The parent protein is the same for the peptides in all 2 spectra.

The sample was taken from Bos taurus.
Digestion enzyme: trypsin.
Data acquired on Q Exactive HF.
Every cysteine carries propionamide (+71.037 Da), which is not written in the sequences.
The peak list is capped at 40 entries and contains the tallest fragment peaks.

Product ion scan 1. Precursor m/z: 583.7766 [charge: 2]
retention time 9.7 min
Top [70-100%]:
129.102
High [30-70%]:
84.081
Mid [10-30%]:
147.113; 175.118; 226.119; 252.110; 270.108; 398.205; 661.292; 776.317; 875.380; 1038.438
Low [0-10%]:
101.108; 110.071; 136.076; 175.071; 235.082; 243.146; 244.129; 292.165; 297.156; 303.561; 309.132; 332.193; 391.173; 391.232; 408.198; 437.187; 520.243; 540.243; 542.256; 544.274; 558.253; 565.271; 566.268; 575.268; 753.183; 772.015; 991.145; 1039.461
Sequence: KYVDENQDR (confidence 0.99)
Fragment matches:
84.081 imm. K-NH3
101.108 a(1)
136.076 imm. Y
175.118 y(1)
292.165 b(2)
391.232 b(3)
575.268 precursor-NH3++
661.292 y(5)
776.317 y(6)
875.380 y(7)
1038.438 y(8)

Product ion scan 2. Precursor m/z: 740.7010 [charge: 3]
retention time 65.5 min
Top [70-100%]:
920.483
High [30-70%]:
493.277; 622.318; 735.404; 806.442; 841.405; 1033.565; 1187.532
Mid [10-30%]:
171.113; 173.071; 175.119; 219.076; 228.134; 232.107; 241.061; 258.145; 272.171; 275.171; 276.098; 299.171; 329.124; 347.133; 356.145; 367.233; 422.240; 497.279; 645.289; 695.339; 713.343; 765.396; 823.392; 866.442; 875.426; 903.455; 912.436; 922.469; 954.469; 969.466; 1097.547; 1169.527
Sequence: GATDDKGPVAGW(diox)INALEAFQK (confidence 0.90)
Fragment matches:
171.113 VA internal
228.134 IN internal
258.145 y(2)-NH3
275.171 y(2)
276.098 GW(diox) internal
299.171 INA internal
347.133 AGW(diox) internal
422.240 y(3)
493.277 y(4)
622.318 y(5)
645.289 b(7)
735.404 y(6)
806.442 y(7)
823.392 b(9)-H2O
841.405 b(9)
903.455 y(8)-NH3
912.436 b(10)
920.483 y(8)
969.466 b(11)
1033.565 y(9)
1169.527 b(12)-H2O
1187.532 b(12)

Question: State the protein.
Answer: Cytosolic non-specific dipeptidase (CNDP2, Q3ZC84).

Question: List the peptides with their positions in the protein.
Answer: KYVDENQDR (9-17), GATDDKGPVAGWINALEAFQK (129-149).

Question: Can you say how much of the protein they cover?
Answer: 30 of 475 residues covered (6%).